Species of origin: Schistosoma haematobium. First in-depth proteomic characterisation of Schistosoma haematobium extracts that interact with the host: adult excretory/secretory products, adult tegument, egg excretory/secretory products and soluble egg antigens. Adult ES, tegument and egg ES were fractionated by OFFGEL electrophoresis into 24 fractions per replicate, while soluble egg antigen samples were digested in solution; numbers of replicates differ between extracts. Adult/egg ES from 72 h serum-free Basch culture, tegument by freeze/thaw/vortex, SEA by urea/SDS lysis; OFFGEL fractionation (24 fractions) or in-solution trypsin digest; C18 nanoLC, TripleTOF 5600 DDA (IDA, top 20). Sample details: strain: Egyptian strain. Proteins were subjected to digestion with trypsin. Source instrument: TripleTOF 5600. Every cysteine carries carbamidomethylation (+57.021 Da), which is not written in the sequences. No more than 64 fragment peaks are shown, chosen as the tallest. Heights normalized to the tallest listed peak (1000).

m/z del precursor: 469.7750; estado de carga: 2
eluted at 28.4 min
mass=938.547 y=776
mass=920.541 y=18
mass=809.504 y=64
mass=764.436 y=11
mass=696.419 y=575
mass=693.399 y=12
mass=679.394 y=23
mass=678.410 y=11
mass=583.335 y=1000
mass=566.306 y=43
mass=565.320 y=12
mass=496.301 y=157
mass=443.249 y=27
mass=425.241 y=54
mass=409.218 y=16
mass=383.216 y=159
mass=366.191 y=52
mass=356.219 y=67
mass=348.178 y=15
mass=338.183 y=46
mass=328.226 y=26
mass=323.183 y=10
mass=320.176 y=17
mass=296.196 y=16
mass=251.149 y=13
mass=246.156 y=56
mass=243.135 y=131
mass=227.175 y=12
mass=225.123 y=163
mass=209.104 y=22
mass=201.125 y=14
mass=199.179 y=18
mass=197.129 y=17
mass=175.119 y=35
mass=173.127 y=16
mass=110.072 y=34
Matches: {"[Acetyl]-SIISIHAR": "firm"}
Precursor mass error: +1.0 ppm; Matched intensity: 97%; Bond coverage: 7 of 7; Protein match: Enolase (ENO1_1, A0A095AJN4); Protein positions: 2-9
Assigned peaks: 583.335 (y5); 938.547 (p); 696.419 (y6); 225.123 (b2-H2O); 383.216 (y3); 496.301 (y4); 243.135 (b2); 356.219 (b3); 809.504 (y7); 246.156 (y2); 425.241 (b4-H2O); 366.191 (y3-NH3); 338.183 (int. SIH); 566.306 (y5-NH3); 175.119 (y1); 110.072 (immonium H); 443.249 (b4); 328.226 (a3); 679.394 (y6-NH3); 209.104 (int. HA); 199.179 (int. II-CO); 409.218 (int. SIHA); 201.125 (int. IS); 251.149 (int. IH); 565.320 (y5-H2O); 693.399 (b6); 227.175 (int. II); 764.436 (b7); 678.410 (y6-H2O)